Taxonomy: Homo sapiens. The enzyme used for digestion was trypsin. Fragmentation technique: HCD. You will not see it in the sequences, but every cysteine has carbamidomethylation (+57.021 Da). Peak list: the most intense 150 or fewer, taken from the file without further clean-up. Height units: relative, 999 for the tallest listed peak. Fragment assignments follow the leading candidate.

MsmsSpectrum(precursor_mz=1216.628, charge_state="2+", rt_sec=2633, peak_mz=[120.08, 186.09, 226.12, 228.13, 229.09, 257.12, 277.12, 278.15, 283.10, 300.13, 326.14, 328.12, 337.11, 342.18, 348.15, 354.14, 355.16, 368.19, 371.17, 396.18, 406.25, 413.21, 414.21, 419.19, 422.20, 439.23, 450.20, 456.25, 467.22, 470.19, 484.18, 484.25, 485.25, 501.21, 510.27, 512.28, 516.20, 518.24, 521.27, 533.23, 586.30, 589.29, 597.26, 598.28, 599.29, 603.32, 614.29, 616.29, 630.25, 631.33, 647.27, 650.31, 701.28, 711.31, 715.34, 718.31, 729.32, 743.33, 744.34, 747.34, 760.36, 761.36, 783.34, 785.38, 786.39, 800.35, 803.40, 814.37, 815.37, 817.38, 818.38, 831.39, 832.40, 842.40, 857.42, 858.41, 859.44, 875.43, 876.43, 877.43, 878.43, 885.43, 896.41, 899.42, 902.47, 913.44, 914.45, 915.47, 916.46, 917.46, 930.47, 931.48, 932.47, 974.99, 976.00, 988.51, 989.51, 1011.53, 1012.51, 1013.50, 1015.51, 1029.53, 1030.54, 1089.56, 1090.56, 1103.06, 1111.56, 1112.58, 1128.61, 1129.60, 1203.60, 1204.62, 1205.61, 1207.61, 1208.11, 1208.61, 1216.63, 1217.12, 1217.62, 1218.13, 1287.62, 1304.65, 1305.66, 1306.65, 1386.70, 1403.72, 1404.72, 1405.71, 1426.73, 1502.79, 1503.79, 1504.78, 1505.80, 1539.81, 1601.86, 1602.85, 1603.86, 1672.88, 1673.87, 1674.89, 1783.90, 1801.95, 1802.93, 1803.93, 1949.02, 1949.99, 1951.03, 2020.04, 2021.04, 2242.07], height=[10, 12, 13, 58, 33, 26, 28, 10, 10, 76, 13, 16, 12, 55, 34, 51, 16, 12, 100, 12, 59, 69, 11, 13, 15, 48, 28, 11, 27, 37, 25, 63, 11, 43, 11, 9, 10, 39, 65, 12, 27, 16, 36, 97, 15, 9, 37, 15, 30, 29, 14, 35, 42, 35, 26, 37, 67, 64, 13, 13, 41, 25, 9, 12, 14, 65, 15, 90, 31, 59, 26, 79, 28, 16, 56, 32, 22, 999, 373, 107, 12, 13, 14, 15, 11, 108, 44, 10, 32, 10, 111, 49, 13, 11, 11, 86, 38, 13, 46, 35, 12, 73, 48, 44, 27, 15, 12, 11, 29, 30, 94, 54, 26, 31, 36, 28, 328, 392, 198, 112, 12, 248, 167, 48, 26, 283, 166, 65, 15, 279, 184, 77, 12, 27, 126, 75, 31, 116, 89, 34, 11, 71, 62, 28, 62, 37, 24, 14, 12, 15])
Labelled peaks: 120.08 F immonium, 186.09 int(NA), 226.12 int(PQ), 228.13 b2, 229.09 int(NN), 257.12 int(NAA), 277.12 int(FE), 278.15 y2, 300.13 int(NNA), 342.18 b3, 348.15 int(AFE), 355.16 int(PQE), 371.17 int(NNAA), 396.18 b4-NH3, 406.25 y3, 413.21 b4, 414.21 b4 13C, 419.19 int(AAFE), 456.25 a5, 467.22 b5-NH3, 470.19 int(PQED), 484.25 b5, 485.25 b5 13C, 521.27 y4, 598.28 int(PQEDK), 614.29 b6-NH3, 631.33 b6, 650.31 y5, 743.33 b7-NH3, 744.34 b7-NH3 13C, 760.36 b7, 761.36 b7 13C, 803.40 a8, 814.37 b8-NH3, 815.37 b8-NH3 13C, 831.39 b8, 832.40 b8 13C, 857.42 y7-H2O, 858.41 y7-NH3, 875.43 y7, 876.43 y7 13C, 877.43 y7 13C2, 878.43 y7 13C3, 902.47 a9, 913.44 b9-NH3, 914.45 b9-NH3 13C, 930.47 b9, 931.48 b9 13C, 974.99 y17++, 988.51 y8, 989.51 y8 13C, 1011.53 b10-H2O, 1012.51 b10-NH3, 1029.53 b10, 1030.54 b10 13C, 1089.56 y9, 1090.56 y9 13C, 1103.06 y20++, 1111.56 b11-NH3, 1128.61 b11, 1203.60 y10, 1207.61 parent-H2O++, 1208.11 parent-H2O++ 13C, 1208.61 parent-H2O++ 13C2, 1216.63 parent++, 1217.12 parent++ 13C, 1217.62 parent++ 13C2, 1218.13 parent++ 13C3, 1287.62 y11-NH3, 1304.65 y11, 1305.66 y11 13C, 1386.70 y12-NH3, 1403.72 y12, 1404.72 y12 13C, 1405.71 y12 13C2, 1426.73 b14-H2O, 1502.79 y13, 1503.79 y13 13C, 1539.81 b15-H2O, 1601.86 y14, 1602.85 y14 13C, 1603.86 y14 13C2, 1672.88 y15, 1673.87 y15 13C, 1801.95 y16, 1949.02 y17, 2020.04 y18, 2021.04 y18 13C
Top candidate: INNAAFEAVVVTNTIPQEDKMK (almost certain)
Mods: none; Molecular formula: C106H174N28O35S; Calculated monoisotopic mass: 2431.2417 Da; Cleavages seen: 18 of 21; Protein: Ribose-phosphate pyrophosphokinase 2 (PRPS2, P11908); Residues: 261-282; Species: Homo sapiens; Precursor neutral mass: 2431.241 Da